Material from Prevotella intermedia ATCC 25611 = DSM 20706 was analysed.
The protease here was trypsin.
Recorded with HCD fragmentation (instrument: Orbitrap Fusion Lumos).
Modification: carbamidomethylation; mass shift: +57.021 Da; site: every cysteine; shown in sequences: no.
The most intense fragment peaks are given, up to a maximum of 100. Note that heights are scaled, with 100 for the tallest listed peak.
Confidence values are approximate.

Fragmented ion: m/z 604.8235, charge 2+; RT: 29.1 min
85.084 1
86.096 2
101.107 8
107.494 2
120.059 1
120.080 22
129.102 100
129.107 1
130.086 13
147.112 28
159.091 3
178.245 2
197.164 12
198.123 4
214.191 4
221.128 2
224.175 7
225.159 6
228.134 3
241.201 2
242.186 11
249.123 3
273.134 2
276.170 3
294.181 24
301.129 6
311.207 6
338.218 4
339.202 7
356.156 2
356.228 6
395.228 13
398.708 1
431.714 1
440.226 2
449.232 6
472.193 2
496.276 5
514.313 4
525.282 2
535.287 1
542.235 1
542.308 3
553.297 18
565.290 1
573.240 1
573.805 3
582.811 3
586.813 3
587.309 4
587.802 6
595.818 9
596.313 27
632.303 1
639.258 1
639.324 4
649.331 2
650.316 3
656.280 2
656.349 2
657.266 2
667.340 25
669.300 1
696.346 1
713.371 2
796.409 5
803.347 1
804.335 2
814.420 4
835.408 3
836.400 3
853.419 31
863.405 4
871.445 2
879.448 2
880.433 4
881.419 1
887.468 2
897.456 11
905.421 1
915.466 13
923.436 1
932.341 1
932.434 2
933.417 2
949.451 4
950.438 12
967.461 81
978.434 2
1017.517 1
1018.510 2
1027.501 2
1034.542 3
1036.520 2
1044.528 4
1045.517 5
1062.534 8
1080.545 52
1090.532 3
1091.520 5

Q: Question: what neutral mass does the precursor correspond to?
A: 1207.632 Da; that is (m/z − 1.00728) times 2.

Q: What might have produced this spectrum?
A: KLNWNGTTFK
Probability correct: 99%
Next best: none

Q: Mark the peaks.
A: 147.112 is y1; 294.181 is y2; 395.228 is y3; 496.276 is y4; 553.297 is y5; 667.340 is y6; 853.419 is y7; 967.461 is y8; 1080.545 is y9; 242.186 is b2; 356.228 is b3; 542.308 is b4; 656.349 is b5; 713.371 is b6; 814.420 is b7; 915.466 is b8; 1062.534 is b9; 129.102 is y1-H2O; 130.086 is y1-NH3; 276.170 is y2-H2O; 535.287 is y5-H2O; 649.331 is y6-H2O; 650.316 is y6-NH3; 835.408 is y7-H2O; 836.400 is y7-NH3; 949.451 is y8-H2O; 950.438 is y8-NH3; 224.175 is b2-H2O; 225.159 is b2-NH3; 338.218 is b3-H2O; 339.202 is b3-NH3; 525.282 is b4-NH3; 639.324 is b5-NH3; 696.346 is b6-NH3; 796.409 is b7-H2O; 398.708 is b7-H2O²⁺; 897.456 is b8-H2O; 449.232 is b8-H2O²⁺; 1044.528 is b9-H2O; 1045.517 is b9-NH3; 101.107 is a1; 214.191 is a2; 514.313 is a4; 887.468 is a8; 1034.542 is a9; 595.818 is p-H2O²⁺; 596.313 is p-NH3²⁺; 221.128 is internal TF-CO; 228.134 is internal LN; 249.123 is internal TF; 273.134 is internal NW-CO; 301.129 is internal NW; 472.193 is internal NWNG; 86.096 is Imm-L/I; 120.080 is Imm-F; 159.091 is Imm-W